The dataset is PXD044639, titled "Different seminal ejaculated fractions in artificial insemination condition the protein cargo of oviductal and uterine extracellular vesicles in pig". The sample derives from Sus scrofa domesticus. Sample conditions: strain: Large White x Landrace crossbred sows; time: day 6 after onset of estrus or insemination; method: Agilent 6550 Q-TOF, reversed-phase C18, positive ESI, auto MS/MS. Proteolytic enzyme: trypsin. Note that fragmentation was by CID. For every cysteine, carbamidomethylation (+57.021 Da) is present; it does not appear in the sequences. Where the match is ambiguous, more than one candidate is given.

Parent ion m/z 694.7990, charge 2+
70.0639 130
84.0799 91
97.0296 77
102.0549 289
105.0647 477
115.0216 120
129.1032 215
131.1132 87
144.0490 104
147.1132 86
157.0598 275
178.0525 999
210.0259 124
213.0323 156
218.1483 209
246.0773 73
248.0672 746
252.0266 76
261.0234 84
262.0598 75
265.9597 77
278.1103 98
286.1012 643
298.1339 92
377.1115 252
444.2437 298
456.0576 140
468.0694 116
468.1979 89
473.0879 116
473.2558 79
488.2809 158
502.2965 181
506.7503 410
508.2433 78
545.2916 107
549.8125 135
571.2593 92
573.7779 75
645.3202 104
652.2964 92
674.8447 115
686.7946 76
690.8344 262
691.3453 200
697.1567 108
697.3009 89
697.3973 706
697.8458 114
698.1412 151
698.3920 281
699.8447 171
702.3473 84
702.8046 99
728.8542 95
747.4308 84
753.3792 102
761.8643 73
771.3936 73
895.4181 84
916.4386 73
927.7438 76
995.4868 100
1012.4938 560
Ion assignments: 147.1132 is y1; 218.1483 is y2; 444.2437 is y4; 545.2916 is y5; 771.3936 is y7; 1012.4938 is y10; 506.7503 is y10(2+); 248.0672 is b2; 377.1115 is b3; 129.1032 is y1-H2O; 753.3792 is y7-H2O; 70.0639 is imm. P; 84.0799 is imm. K-NH3; 102.0549 is imm. E
Suggested sequence: SCEPSGPETPEAK
Estimated confidence: 99%
Other contenders: none found
Molecular formula: C56H89N15O24S
Monoisotopic mass: 1387.5926 Da
Backbone bonds with an ion: 7 of 12
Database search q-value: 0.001
Measured neutral mass: 1387.583 Da
Order not shown by the fragments: S1-C2, P4-G6, P7-E8, P10-E11